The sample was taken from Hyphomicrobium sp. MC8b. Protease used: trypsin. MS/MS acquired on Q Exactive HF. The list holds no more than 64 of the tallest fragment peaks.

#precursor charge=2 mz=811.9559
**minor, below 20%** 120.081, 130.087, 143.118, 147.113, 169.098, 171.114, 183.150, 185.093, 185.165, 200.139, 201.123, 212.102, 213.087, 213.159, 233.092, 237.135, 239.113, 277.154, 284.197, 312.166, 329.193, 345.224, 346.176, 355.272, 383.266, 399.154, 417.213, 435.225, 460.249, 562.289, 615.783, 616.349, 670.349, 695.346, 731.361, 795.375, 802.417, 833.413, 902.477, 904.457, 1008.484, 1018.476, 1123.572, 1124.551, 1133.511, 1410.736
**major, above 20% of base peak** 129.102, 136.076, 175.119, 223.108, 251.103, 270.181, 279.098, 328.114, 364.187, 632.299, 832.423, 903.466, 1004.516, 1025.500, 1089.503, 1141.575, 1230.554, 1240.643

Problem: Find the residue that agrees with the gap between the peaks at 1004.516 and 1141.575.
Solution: Gap of 137.059 observed, consistent with residue mass 137.059 for histidine (H).

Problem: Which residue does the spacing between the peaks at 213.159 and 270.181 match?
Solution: Observed 57.022, residue mass 57.021, matched to glycine (G).

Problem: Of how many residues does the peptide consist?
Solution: 15 amino acid residues.

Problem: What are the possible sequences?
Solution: VLGIVHTTWSTVPGR (confident)

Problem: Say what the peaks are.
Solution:
ion	m/z
y1	175.119
a2	185.165
b2	213.159
b3	270.181
int(LGI)	284.197
y3-NH3	312.166
y3	329.193
a4	355.272
b4	383.266
y10-H2O 2+	562.289
y6	616.349
y7	802.417
y8	903.466
y9	1004.516
y10-H2O	1123.572
y10-NH3	1124.551
y10	1141.575
y11	1240.643
y13	1410.736

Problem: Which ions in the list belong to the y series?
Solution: y1, y3, y6, y7, y8, y9, y10, y11 and y13.

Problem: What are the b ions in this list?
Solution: b2, b3 and b4.

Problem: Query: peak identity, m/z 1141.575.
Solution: The annotation at m/z 1141.575 is y10, which stands for the last 10 residues (HTTWSTVPGR), charge 1+.

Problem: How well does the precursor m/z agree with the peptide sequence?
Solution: The computed m/z is 811.9543; the error is therefore +2.0 ppm.